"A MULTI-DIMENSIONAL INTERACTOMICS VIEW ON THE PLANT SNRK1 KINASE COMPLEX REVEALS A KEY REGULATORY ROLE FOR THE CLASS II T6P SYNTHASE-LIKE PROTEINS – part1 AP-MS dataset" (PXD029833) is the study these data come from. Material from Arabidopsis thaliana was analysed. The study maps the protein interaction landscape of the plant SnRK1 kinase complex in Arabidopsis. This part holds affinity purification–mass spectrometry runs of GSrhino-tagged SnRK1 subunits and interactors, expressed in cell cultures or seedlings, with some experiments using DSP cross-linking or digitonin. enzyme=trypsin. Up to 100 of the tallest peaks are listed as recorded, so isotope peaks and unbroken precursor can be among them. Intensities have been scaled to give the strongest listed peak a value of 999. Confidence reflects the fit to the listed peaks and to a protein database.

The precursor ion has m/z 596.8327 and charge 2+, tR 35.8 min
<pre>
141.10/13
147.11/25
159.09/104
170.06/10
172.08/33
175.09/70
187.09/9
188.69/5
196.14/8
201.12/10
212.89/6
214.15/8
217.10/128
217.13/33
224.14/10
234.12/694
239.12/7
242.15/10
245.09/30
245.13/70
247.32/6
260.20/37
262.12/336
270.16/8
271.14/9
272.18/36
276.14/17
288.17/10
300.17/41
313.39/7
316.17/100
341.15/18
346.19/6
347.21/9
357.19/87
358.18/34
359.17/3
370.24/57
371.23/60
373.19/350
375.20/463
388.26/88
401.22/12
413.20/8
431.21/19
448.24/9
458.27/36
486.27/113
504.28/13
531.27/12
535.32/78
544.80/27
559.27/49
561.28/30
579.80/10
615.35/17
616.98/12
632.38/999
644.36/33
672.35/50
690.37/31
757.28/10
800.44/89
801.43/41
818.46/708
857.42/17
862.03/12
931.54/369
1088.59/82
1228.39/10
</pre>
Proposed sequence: NFLWPFQLK 99%
Modifications: none
Monoisotopic mass: 1191.6441 Da
Precursor error: +5.7 ppm
Explained intensity: 84%
Cleavages seen: 7 of 8
Measured neutral mass: 1191.651 Da
Residues whose order the peaks leave open: N1-F2
Identified fragments:
147.11	y1
260.20	y2
388.26	y3
535.32	y4
632.38	y5
818.46	y6
931.54	y7
262.12	b2
375.20	b3
561.28	b4
370.24	y3-18
371.23	y3-17
615.35	y5-17
801.43	y6-17
401.22	y6-17^2+
245.09	b2-17
357.19	b3-18
358.18	b3-17
234.12	a2
347.21	a3
214.15	internal QL-28
217.13	internal PF-28
242.15	internal QL
245.13	internal PF
272.18	internal LW-28
276.14	internal FQ
300.17	internal LW
373.19	internal PFQ
431.21	internal WPF
486.27	internal PFQL
559.27	internal WPFQ
159.09	immonium W